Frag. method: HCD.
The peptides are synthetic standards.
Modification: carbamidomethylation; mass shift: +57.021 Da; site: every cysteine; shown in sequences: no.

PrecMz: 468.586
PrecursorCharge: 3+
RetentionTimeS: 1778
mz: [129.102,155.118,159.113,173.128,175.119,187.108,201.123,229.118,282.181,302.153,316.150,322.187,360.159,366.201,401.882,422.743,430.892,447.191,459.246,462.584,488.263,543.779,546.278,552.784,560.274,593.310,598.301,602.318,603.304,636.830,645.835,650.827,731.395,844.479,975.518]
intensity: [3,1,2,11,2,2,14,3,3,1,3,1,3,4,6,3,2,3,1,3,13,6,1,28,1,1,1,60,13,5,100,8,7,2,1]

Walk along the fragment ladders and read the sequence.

Taking the precursor at m/z 468.586 with its charge of 3+, we get a neutral mass of 1402.736 Da.

y ladder (C-terminus first), start = water + proton (19.018):
y1 175.119: +156.101 = R
y2 322.187: +147.068 = F
y3 459.246: +137.059 = H
y4 546.278: +87.032 = S
y5 603.304: +57.026 = G
y6 731.395: +128.091 = K
y7 844.479: +113.084 = L/I
y8 975.518: +131.039 = M
The gap from the last y ion to the whole peptide (MH+) is 428.23, which corresponds to unidentified residues

From a start of one proton (1.007), the b ions read from the N-terminal end:
b2 201.123: +200.116 = possibly L/I + S, or T + V
b 560.274: +359.151 = unidentified residues

b 201.123 plus y 975.518 differs from the neutral mass plus two protons by 228.11 = possibly D + L/I, or E + V, or M + P

Reading, N- to C-terminus: {200.116}{228.11}MLKGSHFR (unresolved stretches are given as masses). Mass does not tell L from I, so L stands for either.

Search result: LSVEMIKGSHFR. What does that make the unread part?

LS weighs 200.116, for the gap of 200.116.
VE weighs 228.111, for the gap of 228.11.
Whole peptide: calculated 1402.739 Da, measured 1402.736.

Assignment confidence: 0.99
What each peak is:
SV-CO internal	159.113
a2	173.128
y1	175.119
SV internal	187.108
b2	201.123
VE internal	229.118
b3-H2O	282.181
y5²⁺	302.153
SVE internal	316.150
y2	322.187
VEM internal	360.159
y6²⁺	366.201
y10³⁺	401.882
y7²⁺	422.743
y11³⁺	430.892
SVEM internal	447.191
y3	459.246
precursor-H2O³⁺	462.584
y8²⁺	488.263
y9-H2O²⁺	543.779
y4	546.278
y9²⁺	552.784
b5	560.274
y10-H2O²⁺	593.310
y10²⁺	602.318
y5	603.304
y11-H2O²⁺	636.830
y11²⁺	645.835
y6	731.395
y7	844.479
y8	975.518